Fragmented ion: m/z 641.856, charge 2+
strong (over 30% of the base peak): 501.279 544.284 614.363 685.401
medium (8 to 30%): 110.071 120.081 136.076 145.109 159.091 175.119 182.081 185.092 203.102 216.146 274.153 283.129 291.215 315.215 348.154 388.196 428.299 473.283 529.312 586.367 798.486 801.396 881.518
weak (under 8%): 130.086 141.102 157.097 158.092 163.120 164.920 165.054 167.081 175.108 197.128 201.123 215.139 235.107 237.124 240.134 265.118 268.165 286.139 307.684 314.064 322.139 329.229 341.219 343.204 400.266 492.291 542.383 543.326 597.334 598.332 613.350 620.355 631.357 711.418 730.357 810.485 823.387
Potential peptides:
#1 [iTRAQ4plex]-ENLLALTTTY (prob. 0.99)
PTMs: an iTRAQ 4-plex tag on the N-terminus; Calculated monoisotopic mass: 1281.6938 Da; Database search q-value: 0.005; Protein's organism: Mus musculus; Cleavage: one end was not made by the enzyme
Identified fragments:
mz,ion
182.081,y1
283.129,y2
274.153,b1
388.196,b2
501.279,b3
614.363,b4
685.401,b5
798.486,b6
265.118,y2-H2O
597.334,b4-NH3
881.518,b7-H2O
473.283,a3
586.367,a4
175.108,internal-TT-CO
185.092,internal-TT-H2O
197.128,internal-LT-H2O
203.102,internal-TT
215.139,internal-LT
341.219,internal-NLL
136.076,imm. Y
145.109,intact tag

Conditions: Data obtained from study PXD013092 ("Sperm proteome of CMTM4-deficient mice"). The origin of the sample is Mus musculus. Sample details: material: sperm; itraq mix: Cmtm4 knockout and wild type. Protease for the digest: trypsin. The peptides were measured on Q Exactive.